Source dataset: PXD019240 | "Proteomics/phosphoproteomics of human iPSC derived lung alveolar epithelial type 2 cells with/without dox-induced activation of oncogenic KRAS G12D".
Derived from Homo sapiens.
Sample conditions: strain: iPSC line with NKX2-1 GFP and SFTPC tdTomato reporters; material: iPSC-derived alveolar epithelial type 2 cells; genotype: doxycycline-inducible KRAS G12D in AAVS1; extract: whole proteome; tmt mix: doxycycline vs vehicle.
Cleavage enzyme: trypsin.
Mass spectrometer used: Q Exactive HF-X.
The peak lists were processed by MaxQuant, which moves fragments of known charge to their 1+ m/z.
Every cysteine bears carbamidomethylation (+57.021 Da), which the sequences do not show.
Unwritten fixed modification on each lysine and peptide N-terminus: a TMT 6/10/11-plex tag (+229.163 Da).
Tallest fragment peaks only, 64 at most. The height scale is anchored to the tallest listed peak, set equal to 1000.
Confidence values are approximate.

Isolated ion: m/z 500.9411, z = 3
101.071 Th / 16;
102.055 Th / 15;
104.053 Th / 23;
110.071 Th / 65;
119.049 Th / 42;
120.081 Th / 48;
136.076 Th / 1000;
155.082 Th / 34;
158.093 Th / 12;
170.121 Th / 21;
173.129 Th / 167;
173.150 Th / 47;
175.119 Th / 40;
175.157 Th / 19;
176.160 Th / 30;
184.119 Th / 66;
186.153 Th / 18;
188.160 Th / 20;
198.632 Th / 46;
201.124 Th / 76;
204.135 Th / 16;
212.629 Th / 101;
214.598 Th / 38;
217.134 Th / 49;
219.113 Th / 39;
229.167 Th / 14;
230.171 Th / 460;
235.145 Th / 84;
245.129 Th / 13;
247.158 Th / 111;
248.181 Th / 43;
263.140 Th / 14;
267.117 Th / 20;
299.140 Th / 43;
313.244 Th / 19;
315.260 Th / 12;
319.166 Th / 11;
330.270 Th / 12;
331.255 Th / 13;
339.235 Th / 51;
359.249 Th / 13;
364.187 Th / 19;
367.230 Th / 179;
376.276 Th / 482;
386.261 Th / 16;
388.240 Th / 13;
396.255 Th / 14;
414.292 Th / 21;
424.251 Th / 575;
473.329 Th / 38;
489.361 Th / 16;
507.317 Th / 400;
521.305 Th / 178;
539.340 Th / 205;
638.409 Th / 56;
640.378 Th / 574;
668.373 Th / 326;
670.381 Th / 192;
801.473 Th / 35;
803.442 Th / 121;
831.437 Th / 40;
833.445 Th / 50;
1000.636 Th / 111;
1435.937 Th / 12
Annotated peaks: 376.276 -> y1; 507.317 -> y2; 670.381 -> y3; 833.445 -> y4; 367.230 -> b1; 184.119 -> b1^2+; 424.251 -> b2; 212.629 -> b2^2+; 521.305 -> b3; 668.373 -> b4; 831.437 -> b5; 359.249 -> y1-NH3; 339.235 -> a1; 396.255 -> a2; 640.378 -> a4; 803.442 -> a5; 155.082 -> int GP; 217.134 -> int PF-CO; 245.129 -> int PF; 104.053 -> immonium M; 110.071 -> immonium H; 120.081 -> immonium F; 136.076 -> immonium Y; 230.171 -> intact tag
Possible identities:
#1 HGPFYYMK (confidence 0.99)
Mods: only the fixed ones | Molecular formula: C67[13C]8H107N13[15N]2O15S | Calculated monoisotopic mass: 1499.8001 Da | Backbone bonds with an ion: 7 of 7 | Species: Homo sapiens | Residues the ladder does not order: none